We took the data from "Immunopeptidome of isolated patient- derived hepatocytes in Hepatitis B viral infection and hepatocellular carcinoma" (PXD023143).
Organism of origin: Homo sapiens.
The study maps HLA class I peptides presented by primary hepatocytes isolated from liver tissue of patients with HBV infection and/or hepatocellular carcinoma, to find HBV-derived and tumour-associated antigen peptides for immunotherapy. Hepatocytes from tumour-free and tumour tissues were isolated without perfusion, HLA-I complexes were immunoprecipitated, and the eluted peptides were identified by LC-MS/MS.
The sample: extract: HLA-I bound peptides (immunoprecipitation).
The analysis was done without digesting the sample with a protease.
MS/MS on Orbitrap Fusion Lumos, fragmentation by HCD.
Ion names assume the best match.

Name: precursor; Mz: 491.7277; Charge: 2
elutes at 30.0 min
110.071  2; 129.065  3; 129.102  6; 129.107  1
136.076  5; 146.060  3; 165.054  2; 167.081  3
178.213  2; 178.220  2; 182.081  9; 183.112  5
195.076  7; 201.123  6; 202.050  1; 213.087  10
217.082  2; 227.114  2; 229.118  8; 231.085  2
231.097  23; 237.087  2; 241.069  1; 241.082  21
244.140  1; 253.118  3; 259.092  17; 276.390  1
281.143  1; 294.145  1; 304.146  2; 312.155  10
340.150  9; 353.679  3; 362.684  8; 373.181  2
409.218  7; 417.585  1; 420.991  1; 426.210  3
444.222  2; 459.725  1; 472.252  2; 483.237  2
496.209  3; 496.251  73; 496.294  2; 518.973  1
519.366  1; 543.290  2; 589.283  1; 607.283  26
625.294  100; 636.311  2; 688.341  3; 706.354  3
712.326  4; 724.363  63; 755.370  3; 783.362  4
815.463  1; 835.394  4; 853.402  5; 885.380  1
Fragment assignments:
- 182.081: y1 +Y
- 253.118: y2 +A
- 409.218: y3 +R
- 496.251: y4 +S
- 625.294: y5 +E
- 724.363: y6 +V
- 362.684: y6²⁺
- 853.402: y7 +E
- 259.092: b2 +EE
- 607.283: y5-H2O
- 304.146: y5-H2O²⁺
- 706.354: y6-H2O
- 353.679: y6-H2O²⁺
- 835.394: y7-H2O
- 241.082: b2-H2O
- 340.150: b3-H2O
- 712.326: b6-H2O
- 783.362: b7-H2O
- 231.097: a2
- 201.123: internal EV-CO
- 217.082: internal ES
- 229.118: internal EV
- 244.140: internal SR
- 373.181: internal ESR
- 444.222: internal ESRA
- 472.252: internal VESR
- 136.076: imm. Y
Leading candidate: EEVESRAY
How sure: 0.99
Modifications: none
Theoretical neutral mass: 981.4403 Da
Precursor mass error: +0.5 ppm
Share of listed intensity explained: 81%
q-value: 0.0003
Source protein: G patch domain-containing protein 4 (GPATCH4, Q5T3I0)
Taxon: Homo sapiens
Measured neutral mass: 981.441 Da
Residues the ladder does not order: none